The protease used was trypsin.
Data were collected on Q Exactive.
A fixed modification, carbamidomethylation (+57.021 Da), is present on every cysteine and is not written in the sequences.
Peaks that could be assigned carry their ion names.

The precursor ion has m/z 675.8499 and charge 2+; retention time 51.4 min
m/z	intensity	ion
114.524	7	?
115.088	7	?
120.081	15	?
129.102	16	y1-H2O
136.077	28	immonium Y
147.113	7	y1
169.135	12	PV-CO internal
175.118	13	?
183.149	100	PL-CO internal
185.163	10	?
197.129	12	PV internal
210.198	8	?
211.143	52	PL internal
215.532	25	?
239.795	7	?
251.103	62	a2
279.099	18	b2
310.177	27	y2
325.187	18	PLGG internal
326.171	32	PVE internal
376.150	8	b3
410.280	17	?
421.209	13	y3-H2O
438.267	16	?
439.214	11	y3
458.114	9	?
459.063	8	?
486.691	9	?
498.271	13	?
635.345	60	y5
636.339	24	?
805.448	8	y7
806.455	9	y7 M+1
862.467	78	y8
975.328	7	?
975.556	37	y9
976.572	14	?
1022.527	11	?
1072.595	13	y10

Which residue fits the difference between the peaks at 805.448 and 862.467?
The peaks are 57.019 apart, matching glycine (G) with residue mass 57.021.

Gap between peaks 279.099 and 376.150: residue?
Gap 97.051: proline (P), residue mass 97.053.

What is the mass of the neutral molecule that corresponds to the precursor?
1349.685 Da [(m/z − 1.00728) × 2].

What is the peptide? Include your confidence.
  DYPLGGIPVEYK, probability 99%

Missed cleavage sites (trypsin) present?
No missed cleavages.

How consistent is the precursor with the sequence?
The theoretical value, m/z 675.8506, yields a relative error of -1.1 ppm.